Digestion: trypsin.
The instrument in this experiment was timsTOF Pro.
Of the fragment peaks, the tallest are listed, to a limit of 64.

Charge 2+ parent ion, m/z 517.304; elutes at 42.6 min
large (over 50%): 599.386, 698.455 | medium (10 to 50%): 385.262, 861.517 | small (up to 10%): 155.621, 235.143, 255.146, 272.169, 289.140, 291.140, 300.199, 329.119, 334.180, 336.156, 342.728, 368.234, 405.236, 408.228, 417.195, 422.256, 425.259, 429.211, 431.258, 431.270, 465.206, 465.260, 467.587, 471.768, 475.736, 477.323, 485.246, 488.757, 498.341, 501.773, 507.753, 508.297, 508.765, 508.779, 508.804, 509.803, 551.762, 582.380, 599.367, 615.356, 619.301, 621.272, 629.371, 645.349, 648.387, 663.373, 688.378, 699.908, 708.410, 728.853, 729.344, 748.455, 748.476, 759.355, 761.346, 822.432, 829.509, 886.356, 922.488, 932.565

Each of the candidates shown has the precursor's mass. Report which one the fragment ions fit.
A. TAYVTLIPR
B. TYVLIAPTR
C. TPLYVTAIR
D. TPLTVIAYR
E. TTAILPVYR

TAYVTLIPR, choice A. Tally of matched b and y ions: 10 for A, 1 for B, 1 for C, 1 for D and 1 for E.

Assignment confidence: high
Ion assignments:
y2-NH3	255.15
y2	272.17
y5(2+)	300.20
b3	336.16
y3-NH3	368.23
y3	385.26
y7-H2O(2+)	422.26
y7(2+)	431.26
y4	498.34
parent-H2O(2+)	508.30
y5	599.39
y6	698.46
y7	861.52
y8	932.57